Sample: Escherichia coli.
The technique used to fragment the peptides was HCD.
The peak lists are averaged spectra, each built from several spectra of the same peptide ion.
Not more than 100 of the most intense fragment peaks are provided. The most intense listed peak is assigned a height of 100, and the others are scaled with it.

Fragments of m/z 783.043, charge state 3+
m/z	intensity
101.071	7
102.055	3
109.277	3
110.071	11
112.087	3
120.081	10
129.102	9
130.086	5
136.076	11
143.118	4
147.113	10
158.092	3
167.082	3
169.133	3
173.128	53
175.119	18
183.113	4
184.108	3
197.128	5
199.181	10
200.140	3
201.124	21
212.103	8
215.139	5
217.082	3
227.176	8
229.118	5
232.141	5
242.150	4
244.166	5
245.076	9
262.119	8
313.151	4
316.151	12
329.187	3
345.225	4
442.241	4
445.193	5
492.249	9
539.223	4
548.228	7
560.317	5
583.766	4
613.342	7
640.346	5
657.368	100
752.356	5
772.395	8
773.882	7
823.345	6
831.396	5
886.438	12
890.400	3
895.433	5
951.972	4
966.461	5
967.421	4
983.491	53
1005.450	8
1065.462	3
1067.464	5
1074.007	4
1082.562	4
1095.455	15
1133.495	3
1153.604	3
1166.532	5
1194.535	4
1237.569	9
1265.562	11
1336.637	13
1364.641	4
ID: SLDELQDGSQVAVPNDPTNLGR with a sodium ion in place of a proton (+21.982 Da) (unlocalised) [firm]
Source protein: D-methionine-binding lipoprotein MetQ (metQ, P28635)
Location: 123-144
Organism: Escherichia coli
Explained peaks:
* 657.368 = y(6)
* 173.128 = a(2)
* 983.491 = y(9)
* 201.124 = b(2)
* 175.119 = y(1)
* 1095.455 = b(10)
* 1336.637 = a(13)
* 316.151 = b(3)
* 886.438 = y(8)
* 1265.562 = b(12)
* 245.076 = int(DE)
* 1237.569 = a(12)
* 492.249 = y(9)^2
* 772.395 = y(7)
* 212.103 = int(PN)
* 101.071 = Q immonium
* 823.345 = b(7)
* 197.128 = int(VP)
* 232.141 = y(2)
* 229.118 = int(LD)
* 640.346 = y(6)-NH3
* 966.461 = y(9)-NH3
* 445.193 = b(4)
* 1067.464 = a(10)
* 831.396 = y(16)^2
* 895.433 = y(17)^2
* 1166.532 = a(11)
* 560.317 = y(5)
* 1082.562 = y(10)
* 242.150 = int(LQ)
* 1364.641 = b(13)
* 345.225 = y(3)
* 313.151 = int(PTN)
* 1074.007 = y(20)^2
* 442.241 = y(4)-NH3
* 951.972 = y(18)^2
* 1194.535 = b(11)
* 183.113 = b(2)-H2O
* 1153.604 = y(11)
* 169.133 = int(VP-CO)
* 329.187 = y(6)^2
* 158.092 = y(1)-NH3
* 217.082 = int(DE-CO)
* 102.055 = E immonium
* 112.087 = R-NH3 immonium
* 184.108 = int(PN-CO)